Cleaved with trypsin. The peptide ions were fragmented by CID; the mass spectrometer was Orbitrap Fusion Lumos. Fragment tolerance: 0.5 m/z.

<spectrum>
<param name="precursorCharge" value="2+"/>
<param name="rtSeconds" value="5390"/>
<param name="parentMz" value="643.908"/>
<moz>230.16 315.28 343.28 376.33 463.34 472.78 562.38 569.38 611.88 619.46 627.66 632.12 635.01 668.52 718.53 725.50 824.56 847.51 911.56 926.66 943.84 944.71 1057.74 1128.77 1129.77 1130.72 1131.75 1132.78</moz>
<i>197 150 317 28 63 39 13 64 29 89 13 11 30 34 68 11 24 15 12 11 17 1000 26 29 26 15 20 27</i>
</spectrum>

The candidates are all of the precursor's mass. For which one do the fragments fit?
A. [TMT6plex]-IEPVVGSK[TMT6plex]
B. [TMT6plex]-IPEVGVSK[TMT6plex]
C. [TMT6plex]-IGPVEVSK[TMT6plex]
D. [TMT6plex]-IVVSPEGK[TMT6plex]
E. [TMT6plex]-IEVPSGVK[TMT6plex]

[TMT6plex]-IPEVGVSK[TMT6plex], candidate B. Matches among the b and y ions: 11 for A, 14 for B, 9 for C, 7 for D and 7 for E.

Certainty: confident, 99%
Annotation: y1+ 376.33 | y2+ 463.34 | y3+ 562.38 | y4+ 619.46 | y5+ 718.53 | y7+ 944.71 | y7++ 472.78 | b1+ 343.28 | b3+ 569.38 | b4+ 668.52 | b5+ 725.50 | b6+ 824.56 | b7+ 911.56 | a1+ 315.28 | p-H2O++ 635.01